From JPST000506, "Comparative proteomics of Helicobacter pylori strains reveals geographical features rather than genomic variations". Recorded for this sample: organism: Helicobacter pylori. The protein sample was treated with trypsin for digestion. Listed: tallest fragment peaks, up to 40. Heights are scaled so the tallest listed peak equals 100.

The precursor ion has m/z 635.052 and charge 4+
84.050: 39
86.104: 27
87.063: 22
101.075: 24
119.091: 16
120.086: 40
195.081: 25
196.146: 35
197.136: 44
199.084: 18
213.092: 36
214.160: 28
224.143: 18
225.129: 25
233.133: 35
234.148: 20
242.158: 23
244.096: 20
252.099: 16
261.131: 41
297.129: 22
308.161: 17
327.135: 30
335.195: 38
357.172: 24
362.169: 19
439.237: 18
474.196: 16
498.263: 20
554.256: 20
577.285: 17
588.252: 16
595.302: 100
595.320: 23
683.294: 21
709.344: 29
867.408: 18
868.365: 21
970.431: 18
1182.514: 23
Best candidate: QLNANENTQITQPDNFNPYTSK 90%
Mods: none | Chemical formula: C108H165N31O40 | Theoretical neutral mass: 2536.1830 Da | Explained intensity: 46%
Marked peaks: 595.302 y5; 335.195 y3; 327.135 internal PDN; 709.344 y6; 214.160 a2; 225.129 b2-NH3; 101.075 a1; 1182.514 y10; 242.158 b2; 868.365 b8-NH3; 234.148 y2; 498.263 y4; 362.169 internal PYT; 970.431 y8; 867.408 b8-H2O; 224.143 b2-H2O; 577.285 y5-H2O; 474.196 internal PDNF